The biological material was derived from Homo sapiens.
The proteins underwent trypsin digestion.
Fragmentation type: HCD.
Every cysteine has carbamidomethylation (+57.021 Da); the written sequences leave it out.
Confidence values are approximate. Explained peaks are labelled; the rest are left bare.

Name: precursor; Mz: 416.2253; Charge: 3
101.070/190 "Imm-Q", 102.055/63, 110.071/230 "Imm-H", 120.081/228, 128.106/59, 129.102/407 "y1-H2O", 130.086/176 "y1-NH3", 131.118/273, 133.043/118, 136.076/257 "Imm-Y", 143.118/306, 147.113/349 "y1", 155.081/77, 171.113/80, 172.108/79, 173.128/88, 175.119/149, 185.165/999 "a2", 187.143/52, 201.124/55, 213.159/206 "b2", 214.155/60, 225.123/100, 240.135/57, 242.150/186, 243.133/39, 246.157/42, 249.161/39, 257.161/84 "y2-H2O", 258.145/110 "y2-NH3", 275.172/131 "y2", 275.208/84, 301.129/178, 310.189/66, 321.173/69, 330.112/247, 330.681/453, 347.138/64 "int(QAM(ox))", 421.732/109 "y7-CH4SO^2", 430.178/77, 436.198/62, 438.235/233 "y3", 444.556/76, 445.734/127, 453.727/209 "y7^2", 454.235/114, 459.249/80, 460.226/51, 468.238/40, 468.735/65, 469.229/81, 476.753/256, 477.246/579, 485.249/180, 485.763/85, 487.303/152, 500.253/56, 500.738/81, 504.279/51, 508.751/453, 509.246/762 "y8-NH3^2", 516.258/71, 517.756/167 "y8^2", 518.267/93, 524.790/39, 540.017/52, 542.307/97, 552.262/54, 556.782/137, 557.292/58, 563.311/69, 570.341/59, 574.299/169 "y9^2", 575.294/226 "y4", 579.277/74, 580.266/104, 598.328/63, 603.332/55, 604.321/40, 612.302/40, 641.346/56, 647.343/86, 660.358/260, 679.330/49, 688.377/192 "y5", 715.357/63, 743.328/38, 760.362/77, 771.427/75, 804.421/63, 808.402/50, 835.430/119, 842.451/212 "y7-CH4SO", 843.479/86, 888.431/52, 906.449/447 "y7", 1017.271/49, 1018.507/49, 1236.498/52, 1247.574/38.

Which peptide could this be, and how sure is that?
VLQAM(ox)LHYQK - 99%